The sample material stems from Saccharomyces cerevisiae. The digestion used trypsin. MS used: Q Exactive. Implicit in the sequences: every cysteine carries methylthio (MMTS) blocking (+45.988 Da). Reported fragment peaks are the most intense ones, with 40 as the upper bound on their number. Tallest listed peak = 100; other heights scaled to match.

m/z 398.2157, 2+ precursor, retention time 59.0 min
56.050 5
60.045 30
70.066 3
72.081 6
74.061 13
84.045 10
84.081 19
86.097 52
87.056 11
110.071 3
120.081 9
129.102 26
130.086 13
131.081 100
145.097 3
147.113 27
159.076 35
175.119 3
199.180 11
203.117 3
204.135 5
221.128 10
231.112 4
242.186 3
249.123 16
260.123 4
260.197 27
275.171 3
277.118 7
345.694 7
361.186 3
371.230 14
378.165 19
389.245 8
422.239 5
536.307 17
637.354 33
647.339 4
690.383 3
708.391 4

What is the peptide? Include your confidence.
- SATFELK - secure

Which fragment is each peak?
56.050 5 unassigned
60.045 30 a1
70.066 3 unassigned
72.081 6 unassigned
74.061 13 imm(T)
84.045 10 imm(E-18)
84.081 19 imm(K-17)
86.097 52 imm(L/I)
87.056 11 unassigned
110.071 3 unassigned
120.081 9 imm(F)
129.102 26 y1-18
130.086 13 y1-17
131.081 100 a2
145.097 3 unassigned
147.113 27 y1
159.076 35 b2
175.119 3 unassigned
199.180 11 unassigned
203.117 3 unassigned
204.135 5 unassigned
221.128 10 int. TF-28
231.112 4 int. TF-18
242.186 3 y2-18
249.123 16 int. TF
260.123 4 b3
260.197 27 y2
275.171 3 unassigned
277.118 7 int. FE
345.694 7 y6-18^2+
361.186 3 unassigned
371.230 14 y3-18
378.165 19 int. TFE
389.245 8 unassigned
422.239 5 unassigned
536.307 17 y4
637.354 33 y5
647.339 4 unassigned
690.383 3 y6-18
708.391 4 y6

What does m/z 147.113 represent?
Ion: y1. m/z: 147.113. Corresponds to the last residue (K), charge 1+.

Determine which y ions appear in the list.
y1, y2, y4, y5 and y6.